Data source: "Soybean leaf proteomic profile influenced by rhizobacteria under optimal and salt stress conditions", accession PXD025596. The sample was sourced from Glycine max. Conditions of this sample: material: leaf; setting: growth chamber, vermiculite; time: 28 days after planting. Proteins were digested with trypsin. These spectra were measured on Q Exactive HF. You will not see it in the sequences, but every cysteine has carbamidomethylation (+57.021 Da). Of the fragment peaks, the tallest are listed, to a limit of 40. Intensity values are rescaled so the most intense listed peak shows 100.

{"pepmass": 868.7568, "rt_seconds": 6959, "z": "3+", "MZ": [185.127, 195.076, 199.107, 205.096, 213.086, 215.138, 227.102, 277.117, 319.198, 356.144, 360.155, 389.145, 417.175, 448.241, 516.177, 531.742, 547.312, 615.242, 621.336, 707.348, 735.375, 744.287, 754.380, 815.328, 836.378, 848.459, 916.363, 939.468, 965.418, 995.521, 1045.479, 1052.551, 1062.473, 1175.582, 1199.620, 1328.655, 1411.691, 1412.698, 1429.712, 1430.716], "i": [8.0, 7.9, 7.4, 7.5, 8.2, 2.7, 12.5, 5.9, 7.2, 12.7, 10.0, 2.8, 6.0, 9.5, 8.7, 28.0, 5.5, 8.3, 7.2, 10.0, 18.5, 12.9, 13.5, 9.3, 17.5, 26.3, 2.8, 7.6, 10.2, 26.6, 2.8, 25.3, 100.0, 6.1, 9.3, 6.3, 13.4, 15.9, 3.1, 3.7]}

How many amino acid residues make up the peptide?
Residues: 23.

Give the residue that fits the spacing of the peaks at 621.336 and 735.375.
The gap is 114.039, which matches asparagine (N), residue mass 114.043.

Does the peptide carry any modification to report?
The answer is no.

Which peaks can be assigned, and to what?
b(2) = 185.127; PE-CO internal = 199.107; FG internal = 205.096; TI internal = 215.138; PE internal = 227.102; FE internal = 277.117; y(3) = 319.198; PEE internal = 356.144; y(4) = 448.241; PEEC internal = 516.177; y(9)^2+ = 531.742; y(5) = 547.312; PEECV internal = 615.242; b(6) = 621.336; y(6) = 707.348; b(7) = 735.375; PEECVE internal = 744.287; y(7) = 836.378; b(8) = 848.459; y(8) = 965.418; b(9) = 995.521; b(10) = 1052.551; y(9) = 1062.473; y(10) = 1175.582; b(11) = 1199.620; b(12) = 1328.655; b(13)-H2O = 1411.691; b(13)-NH3 = 1412.698; b(13) = 1429.712; b(13) iso1 = 1430.716

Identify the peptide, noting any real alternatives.
LAVEAHNIFGFETIPEECVEATK (firm)

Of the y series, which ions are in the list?
y3, y4, y5, y6, y7, y8, y9 and y10.

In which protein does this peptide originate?
Stem 31 kDa glycoprotein (VSP25, P10742), residues 44 to 66; it is shared, with other genes numbering 2.

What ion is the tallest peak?
The peak at m/z 1062.473 comes from y(9), that is, the last 9 residues (PEECVEATK), charge 1+.

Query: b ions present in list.
b2, b6, b7, b8, b9, b10, b11, b12 and b13.